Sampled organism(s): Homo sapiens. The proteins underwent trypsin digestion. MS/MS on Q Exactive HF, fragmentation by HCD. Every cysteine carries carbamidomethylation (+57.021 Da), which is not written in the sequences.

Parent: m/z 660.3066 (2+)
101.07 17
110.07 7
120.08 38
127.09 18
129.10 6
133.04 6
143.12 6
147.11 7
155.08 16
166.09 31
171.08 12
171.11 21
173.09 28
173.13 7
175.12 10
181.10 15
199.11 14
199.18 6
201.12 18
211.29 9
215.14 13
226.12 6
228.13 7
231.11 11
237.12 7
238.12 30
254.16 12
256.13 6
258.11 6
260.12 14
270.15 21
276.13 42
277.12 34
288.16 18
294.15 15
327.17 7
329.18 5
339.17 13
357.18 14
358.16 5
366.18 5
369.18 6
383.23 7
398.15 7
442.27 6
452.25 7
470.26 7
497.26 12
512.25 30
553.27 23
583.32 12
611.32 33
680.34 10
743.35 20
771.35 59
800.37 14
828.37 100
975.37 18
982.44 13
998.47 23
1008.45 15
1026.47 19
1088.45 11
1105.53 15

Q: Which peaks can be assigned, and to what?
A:
y1 166.09
y2 294.15
b2 254.16
b4 512.25
b5 611.32
b6 771.35
b7 828.37
b9 1026.47
y2-H2O 276.13
y2-NH3 277.12
b3-NH3 366.18
b9-H2O 1008.45
a5 583.32
a6 743.35
a7 800.37
a9 998.47
internal-GPT-H2O 238.12
internal-GPT 256.13
internal-PTQ 327.17
internal-EEV 358.16
Q immonium 101.07
F immonium 120.08
C(cam) immonium 133.04

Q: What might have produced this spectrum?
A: RPEEVCGPTQF
How sure: 0.99
Could also be: -

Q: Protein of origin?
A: Basement membrane-specific heparan sulfate proteoglycan core protein (HSPG2, P98160), residues 363 to 373.

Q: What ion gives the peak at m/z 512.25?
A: Assignment for m/z 512.25: b4, i.e. the first 4 residues (RPEE), charge 1+.

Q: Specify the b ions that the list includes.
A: b2, b4, b5, b6, b7 and b9.

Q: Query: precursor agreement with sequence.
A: Theory gives m/z 660.3061; the error is then +0.8 ppm.